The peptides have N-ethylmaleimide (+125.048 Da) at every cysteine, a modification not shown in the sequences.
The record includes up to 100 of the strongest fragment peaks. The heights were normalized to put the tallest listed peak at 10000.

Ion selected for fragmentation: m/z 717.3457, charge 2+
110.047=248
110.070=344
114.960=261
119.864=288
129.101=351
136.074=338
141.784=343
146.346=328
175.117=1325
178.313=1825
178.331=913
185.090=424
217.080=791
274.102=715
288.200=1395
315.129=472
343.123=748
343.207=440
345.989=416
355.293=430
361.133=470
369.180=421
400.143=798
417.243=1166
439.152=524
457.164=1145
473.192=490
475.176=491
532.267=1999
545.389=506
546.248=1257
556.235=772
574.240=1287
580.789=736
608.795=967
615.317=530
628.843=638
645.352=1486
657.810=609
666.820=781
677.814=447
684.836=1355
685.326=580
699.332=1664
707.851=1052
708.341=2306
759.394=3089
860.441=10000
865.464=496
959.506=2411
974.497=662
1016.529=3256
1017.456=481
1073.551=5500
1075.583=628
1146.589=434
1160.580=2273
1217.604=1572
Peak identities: y1 at 175.117; y2 at 288.200; y3 at 417.243; y4 at 532.267; y5 at 645.352; y6 at 759.394; y7 at 860.441; y8 at 959.506; y9 at 1016.529; y10 at 1073.551; y11 at 1160.580; y11++ at 580.789; y12 at 1217.604; y13++ at 666.820; b2 at 217.080; b3 at 274.102; b4 at 361.133; b6 at 475.176; b7 at 574.240; y13-H2O++ at 657.810; b4-H2O at 343.123; b5-H2O at 400.143; b6-H2O at 457.164; b7-H2O at 556.235; a7 at 546.248; precursor-H2O++ at 708.341
Peptide matches:
#1 TDGSGGVTNLDEIR (confidence 99%)
Modifications: none | Calculated monoisotopic mass: 1432.6794 Da | Precursor error: -1.8 ppm | Explained intensity: 71% | Bond coverage: 13 of 13 | Neutral mass: 1432.677 Da | Stretches of unproven order: none

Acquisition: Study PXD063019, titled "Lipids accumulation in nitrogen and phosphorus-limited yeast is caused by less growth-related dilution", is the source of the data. Organisms in this study: Yarrowia lipolytica and Rhodotorula toruloides. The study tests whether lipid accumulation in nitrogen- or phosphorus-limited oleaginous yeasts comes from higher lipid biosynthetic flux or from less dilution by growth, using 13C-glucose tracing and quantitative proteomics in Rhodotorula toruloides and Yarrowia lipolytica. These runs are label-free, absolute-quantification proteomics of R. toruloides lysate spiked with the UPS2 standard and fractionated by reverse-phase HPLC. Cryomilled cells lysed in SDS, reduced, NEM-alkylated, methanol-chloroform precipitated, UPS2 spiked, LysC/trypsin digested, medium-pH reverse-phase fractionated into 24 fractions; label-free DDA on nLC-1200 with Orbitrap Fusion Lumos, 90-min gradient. Recorded for this sample: strain: IFO0880; material: cells; method: label-free data-dependent acquisition, Orbitrap Fusion Lumos. Proteins were digested with trypsin. The spectra were recorded with HCD fragmentation.